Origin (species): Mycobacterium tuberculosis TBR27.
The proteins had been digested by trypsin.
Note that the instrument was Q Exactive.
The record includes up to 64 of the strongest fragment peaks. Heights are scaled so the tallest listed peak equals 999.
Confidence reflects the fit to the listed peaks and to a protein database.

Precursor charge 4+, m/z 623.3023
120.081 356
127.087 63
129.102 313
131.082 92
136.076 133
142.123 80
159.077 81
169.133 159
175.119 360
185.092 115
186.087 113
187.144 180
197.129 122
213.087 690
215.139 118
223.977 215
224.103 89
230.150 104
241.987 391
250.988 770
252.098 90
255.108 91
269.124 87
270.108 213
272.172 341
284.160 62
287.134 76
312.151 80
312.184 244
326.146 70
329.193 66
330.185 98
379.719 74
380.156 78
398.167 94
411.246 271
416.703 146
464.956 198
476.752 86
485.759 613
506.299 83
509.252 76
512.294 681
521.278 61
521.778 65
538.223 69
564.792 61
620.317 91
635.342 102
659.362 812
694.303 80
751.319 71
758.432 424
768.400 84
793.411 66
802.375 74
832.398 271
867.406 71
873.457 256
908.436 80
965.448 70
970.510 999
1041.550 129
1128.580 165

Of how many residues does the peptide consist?
Residues: 23.

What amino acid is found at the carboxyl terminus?
R, arginine.

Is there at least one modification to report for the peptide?
No, there is none to report.

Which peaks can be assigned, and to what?
mz,ion
175.12,y1
411.25,y3
512.29,y4
659.36,y5
330.19,y5++
758.43,y6
379.72,y6++
873.46,y7
970.51,y8
485.76,y8++
1041.55,y9
521.28,y9++
1128.58,y10
564.79,y10++
509.25,y14+++
215.14,b2
506.30,b4
635.34,b5
793.41,b7
908.44,b8
965.45,b9
476.75,y8-H2O++
197.13,b2-H2O
187.14,a2
131.08,internal SA-CO
159.08,internal SA
185.09,internal PD-CO
186.09,internal GQ
213.09,internal PD
230.15,internal TK
269.12,internal QSA-H2O
270.11,internal DGP
287.13,internal QSA
312.15,internal PDV
398.17,internal PDGQ
120.08,imm(F)
136.08,imm(Y)
521.78,y9++ isotope

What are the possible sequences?
LTKYESADGPDGQSAPDVFTVHR, firm

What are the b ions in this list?
b2, b4, b5, b7, b8 and b9.

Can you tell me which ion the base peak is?
Identity of m/z 970.510: y8 - the last 8 residues (PDVFTVHR), charge 1+.